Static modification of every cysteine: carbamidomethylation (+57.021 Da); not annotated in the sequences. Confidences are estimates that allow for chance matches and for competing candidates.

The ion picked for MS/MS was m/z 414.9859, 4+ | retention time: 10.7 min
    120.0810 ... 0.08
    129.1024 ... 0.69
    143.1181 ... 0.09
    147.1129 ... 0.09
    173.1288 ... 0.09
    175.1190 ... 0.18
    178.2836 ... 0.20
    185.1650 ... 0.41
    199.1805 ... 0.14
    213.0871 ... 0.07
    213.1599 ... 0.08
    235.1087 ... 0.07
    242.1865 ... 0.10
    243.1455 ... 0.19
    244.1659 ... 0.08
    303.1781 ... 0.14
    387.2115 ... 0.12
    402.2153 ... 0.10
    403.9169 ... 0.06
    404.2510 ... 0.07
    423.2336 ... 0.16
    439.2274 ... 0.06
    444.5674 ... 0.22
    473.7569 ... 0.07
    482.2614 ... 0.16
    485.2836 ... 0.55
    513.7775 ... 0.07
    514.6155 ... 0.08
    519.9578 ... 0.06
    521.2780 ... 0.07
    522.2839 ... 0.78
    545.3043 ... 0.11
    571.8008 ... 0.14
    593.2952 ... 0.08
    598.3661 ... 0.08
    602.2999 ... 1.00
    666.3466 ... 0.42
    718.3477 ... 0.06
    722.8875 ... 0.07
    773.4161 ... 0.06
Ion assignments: 175.1190 = y1, 185.1650 = a2, 213.1599 = b2, 242.1865 = int(IK), 303.1781 = y2, 402.2153 = int(IKC), 423.2336 = y7^2, 444.5674 = y11^3, 473.7569 = y8^2, 482.2614 = y12^3, 519.9578 = y13^3, 522.2839 = y9^2, 545.3043 = y4, 593.2952 = y10-H2O^2, 602.2999 = y10^2, 666.3466 = y11^2, 722.8875 = y12^2
Potential peptides:
  VIIKCPTSGRLEQR: 0.99
PTMs: only the fixed ones
Calculated monoisotopic mass: 1655.9141 Da
Mass error: +0.2 ppm
Backbone bonds with an ion: 10 of 13
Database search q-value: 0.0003
Measured neutral mass: 1655.914 Da
Residues the ladder does not order: S8-R10, L11-E12

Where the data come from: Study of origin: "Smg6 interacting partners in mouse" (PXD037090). The specimen is from Mus musculus. Sample details: material: chromatoid body from testis; genotype: Smg6 germ-cell conditional knockout (Ngn3-Cre); extract: DDX4 immunoprecipitation (chromatoid body isolation). Enzyme: trypsin. Mass spectrometer LTQ Orbitrap Elite, fragmentation HCD.